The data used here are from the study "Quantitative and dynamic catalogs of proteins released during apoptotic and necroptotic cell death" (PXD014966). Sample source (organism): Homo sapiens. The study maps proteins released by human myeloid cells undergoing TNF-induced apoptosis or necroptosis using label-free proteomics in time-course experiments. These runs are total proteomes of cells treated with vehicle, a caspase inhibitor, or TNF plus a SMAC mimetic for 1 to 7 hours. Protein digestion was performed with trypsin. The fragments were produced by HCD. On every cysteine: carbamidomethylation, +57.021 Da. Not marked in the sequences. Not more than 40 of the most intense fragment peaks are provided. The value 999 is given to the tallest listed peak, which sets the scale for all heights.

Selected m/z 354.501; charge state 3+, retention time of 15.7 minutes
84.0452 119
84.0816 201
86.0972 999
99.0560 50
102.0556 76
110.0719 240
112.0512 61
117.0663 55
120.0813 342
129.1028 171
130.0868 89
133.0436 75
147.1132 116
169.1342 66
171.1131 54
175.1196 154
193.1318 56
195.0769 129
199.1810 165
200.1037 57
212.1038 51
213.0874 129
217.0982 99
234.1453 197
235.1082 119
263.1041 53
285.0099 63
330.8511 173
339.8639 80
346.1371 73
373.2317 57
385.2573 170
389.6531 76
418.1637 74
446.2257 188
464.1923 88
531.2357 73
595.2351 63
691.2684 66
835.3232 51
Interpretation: LLGSCCSHK
P(correct): 0.98
Formula: C42H72N14O14S2 | Calculated mass: 1060.4794 Da | Explained intensity: 47% | Cleavages seen: 5 of 8 | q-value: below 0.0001 | Protein's organism: Homo sapiens | Precursor neutral mass: 1060.481 Da | Residues whose order the peaks leave open: C6-H8
Assigned peaks: imm K-NH3 at 84.0816; imm L/I at 86.0972; imm H at 110.0719; y1-H2O+ at 129.1028; y1-NH3+ at 130.0868; imm C(cam) at 133.0436; y1+ at 147.1132; a2+ at 199.1810; y5++ at 346.1371; y6++ at 389.6531; y7++ at 418.1637; y4+ at 531.2357; y5+ at 691.2684; y7+ at 835.3232